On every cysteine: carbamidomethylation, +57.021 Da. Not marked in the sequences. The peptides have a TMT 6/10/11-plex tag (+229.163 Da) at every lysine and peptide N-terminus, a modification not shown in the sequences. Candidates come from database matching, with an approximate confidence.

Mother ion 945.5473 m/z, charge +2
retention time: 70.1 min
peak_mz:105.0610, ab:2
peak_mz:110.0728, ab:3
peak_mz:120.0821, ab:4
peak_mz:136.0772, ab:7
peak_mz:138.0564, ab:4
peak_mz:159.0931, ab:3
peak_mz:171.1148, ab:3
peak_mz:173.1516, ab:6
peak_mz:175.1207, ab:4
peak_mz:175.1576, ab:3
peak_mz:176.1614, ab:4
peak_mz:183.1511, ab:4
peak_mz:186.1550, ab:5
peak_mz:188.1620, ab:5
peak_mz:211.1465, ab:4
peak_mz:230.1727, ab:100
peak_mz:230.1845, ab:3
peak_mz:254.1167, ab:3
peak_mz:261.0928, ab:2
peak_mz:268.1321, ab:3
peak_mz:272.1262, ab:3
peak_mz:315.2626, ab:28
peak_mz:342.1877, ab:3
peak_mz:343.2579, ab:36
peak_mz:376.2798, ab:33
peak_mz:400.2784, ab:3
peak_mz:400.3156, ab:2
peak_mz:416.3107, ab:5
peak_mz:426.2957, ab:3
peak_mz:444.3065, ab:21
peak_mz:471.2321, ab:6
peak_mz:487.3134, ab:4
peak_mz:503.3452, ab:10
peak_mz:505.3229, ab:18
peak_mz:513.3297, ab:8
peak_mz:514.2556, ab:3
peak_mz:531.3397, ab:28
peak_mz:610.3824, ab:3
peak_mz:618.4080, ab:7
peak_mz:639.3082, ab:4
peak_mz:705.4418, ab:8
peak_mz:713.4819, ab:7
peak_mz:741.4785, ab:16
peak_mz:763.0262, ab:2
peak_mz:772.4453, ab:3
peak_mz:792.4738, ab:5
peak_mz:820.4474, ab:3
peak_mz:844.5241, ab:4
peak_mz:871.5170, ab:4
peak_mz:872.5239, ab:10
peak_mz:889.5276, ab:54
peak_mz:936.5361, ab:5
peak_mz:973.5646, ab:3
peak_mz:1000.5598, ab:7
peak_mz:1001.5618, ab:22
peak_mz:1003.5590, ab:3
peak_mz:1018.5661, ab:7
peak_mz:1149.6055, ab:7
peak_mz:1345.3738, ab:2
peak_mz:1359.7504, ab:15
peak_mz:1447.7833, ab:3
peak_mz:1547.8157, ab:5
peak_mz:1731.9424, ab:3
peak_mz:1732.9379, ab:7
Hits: {"ITSPLMEPSSIEK": 0.99}
PTMs: only the fixed ones | Elemental formula: C78[13C]8H146N16[15N]2O26S | Intensity explained: 84% | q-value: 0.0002 | Protein match: Proteasome subunit alpha type-5 (Psma5, Q9Z2U1) | Stretches of unproven order: P4-L5
Annotated peaks:
- 376.2798: y_1
- 505.3229: y_2
- 618.4080: y_3
- 705.4418: y_4
- 792.4738: y_5
- 889.5276: y_6
- 1018.5661: y_7
- 1149.6055: y_8
- 1359.7504: y_10
- 343.2579: b_1
- 444.3065: b_2
- 531.3397: b_3
- 741.4785: b_5
- 872.5239: b_6
- 1001.5618: b_7
- 487.3134: y_2-H2O
- 871.5170: y_6-H2O
- 1000.5598: y_7-H2O
- 426.2957: b_2-H2O
- 513.3297: b_3-H2O
- 610.3824: b_4-H2O
- 315.2626: a_1
- 416.3107: a_2
- 503.3452: a_3
- 713.4819: a_5
- 844.5241: a_6
- 973.5646: a_7
- 936.5361: prec-H2O^2
- 183.1511: internal PL-CO
- 211.1465: internal PL
- 254.1167: internal PSS-H2O
- 261.0928: internal ME
- 272.1262: internal PSS
- 342.1877: internal PLM
- 471.2321: internal PLME
- 514.2556: internal PSSIE
- 230.1727: whole tag

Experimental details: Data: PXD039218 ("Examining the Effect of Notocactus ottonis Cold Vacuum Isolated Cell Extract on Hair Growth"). Skin proteins extracted, FASP trypsin digestion, TMT 10-plex labelling, basic pH reversed-phase stage-tip fractionation into 12 fractions, LC-MS/MS on Q Exactive. Sample conditions: organism: Mus musculus; material: skin; treatment: vehicle (propylene glycol, ethanol, water); time: 1 week; fraction: 4. Proteins were subjected to digestion with trypsin. The measurements used Q Exactive as the mass spectrometer and HCD for fragmentation.